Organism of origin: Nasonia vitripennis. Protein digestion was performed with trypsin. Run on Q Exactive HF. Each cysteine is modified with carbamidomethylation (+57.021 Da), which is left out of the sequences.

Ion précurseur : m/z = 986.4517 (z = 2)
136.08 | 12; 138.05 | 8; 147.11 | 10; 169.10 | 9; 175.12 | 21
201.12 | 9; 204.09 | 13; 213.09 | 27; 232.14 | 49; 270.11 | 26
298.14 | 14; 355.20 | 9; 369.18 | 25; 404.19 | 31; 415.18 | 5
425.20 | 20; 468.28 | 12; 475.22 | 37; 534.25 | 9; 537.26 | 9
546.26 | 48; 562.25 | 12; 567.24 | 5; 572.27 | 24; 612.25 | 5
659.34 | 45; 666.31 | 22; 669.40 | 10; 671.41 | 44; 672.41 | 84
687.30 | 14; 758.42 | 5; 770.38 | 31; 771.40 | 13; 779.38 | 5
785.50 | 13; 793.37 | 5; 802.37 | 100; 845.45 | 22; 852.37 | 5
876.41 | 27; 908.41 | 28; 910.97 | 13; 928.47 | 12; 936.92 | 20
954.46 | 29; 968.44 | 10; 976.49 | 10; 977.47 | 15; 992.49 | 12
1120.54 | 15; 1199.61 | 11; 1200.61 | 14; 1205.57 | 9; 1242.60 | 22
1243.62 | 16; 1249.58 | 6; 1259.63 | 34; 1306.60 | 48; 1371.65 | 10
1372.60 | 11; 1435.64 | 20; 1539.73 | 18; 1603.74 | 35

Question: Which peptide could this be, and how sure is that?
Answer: VGPDPAEGEQM(ox)SVLAAGDGR [90%]

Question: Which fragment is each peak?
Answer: 175.12 y1; 232.14 y2; 404.19 y4; 475.22 y5; 546.26 y6; 659.34 y7; 758.42 y8; 845.45 y9; 992.49 y10; 1120.54 y11; 1249.58 y12; 1306.60 y13; 1435.64 y14; 1603.74 y16; 802.37 y16^2; 908.41 y18^2; 936.92 y19^2; 369.18 b4; 537.26 b6; 666.31 b7; 852.37 b9; 1371.65 y14-CH4SO; 1539.73 y16-CH4SO; 770.38 y16-CH4SO^2; 793.37 y16-H2O^2; 876.41 y18-CH4SO^2; 954.46 precursor-CH4SO^2; 169.10 internal PA; 213.09 internal PD; 270.11 internal GPD; 298.14 internal PAE; 567.24 internal PDPAEG

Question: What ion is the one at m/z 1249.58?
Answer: That's y12 at m/z 1249.58, in other words the last 12 residues (EQMSVLAAGDGR), charge 1+.

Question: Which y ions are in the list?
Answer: y1, y2, y4, y5, y6, y7, y8, y9, y10, y11, y12, y13, y14, y16, y18 and y19.

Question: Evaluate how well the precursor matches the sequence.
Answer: Taking 986.4575 as the calculated m/z, the error equals -5.8 ppm.

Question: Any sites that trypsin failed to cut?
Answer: Missed cleavages: none.